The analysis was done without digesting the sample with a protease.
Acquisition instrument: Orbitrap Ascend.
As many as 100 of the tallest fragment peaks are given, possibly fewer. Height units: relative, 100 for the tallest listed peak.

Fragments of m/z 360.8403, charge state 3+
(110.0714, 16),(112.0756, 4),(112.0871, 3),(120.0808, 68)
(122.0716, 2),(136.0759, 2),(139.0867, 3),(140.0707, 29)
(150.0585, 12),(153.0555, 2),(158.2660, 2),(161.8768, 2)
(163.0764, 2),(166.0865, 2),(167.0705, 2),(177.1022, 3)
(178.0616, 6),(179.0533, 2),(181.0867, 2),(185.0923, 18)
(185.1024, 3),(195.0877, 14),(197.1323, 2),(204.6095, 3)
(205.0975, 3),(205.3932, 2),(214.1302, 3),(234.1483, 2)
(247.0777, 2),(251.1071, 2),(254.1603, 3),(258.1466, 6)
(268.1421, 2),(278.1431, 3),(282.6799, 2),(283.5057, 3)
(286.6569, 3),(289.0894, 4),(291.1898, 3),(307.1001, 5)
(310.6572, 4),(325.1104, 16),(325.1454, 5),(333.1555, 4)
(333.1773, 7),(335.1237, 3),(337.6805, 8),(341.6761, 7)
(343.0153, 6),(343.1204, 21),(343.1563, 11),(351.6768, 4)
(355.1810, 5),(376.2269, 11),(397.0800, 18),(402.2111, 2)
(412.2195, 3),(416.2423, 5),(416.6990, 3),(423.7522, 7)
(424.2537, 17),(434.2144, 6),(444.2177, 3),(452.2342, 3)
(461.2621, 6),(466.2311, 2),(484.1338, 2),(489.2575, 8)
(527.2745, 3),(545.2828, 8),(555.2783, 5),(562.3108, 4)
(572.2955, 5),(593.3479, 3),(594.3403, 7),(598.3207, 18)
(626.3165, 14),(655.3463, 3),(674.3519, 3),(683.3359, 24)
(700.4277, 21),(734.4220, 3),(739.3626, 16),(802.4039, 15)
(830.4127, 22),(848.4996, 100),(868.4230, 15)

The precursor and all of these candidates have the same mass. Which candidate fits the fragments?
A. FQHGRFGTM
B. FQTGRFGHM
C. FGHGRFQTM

Answer: C
b and y ion matches: 5 for A, 2 for B and 10 for C.

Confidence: 0.99
Fragment ions:
110.0714	H immonium
112.0871	R-NH3 immonium
120.0808	F immonium
150.0585	y1+
177.1022	a2+
205.0975	b2+
251.1071	y2+
278.1431	b5++
333.1555	y5-NH3++
341.6761	y5++
351.6768	b6++
466.2311	b8++
489.2575	int. GRFQ
555.2783	b5+
739.3626	y6+
830.4127	b7+